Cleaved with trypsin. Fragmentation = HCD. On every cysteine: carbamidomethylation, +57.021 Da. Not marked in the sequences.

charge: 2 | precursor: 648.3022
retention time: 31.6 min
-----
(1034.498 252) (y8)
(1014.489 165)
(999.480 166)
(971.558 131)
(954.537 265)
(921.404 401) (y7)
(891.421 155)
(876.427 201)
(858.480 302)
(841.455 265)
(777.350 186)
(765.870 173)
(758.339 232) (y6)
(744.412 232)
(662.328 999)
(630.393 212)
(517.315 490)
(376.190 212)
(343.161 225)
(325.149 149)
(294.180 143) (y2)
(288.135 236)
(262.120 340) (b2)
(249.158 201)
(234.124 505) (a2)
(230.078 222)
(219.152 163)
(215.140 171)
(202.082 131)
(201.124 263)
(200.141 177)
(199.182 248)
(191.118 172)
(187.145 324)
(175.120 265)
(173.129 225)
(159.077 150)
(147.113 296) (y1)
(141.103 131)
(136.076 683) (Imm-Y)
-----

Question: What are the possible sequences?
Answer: NFIYYADDFK
Match probability: 0.99

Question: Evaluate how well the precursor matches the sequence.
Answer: Compared with the calculated m/z (648.3008), the error amounts to +2.2 ppm.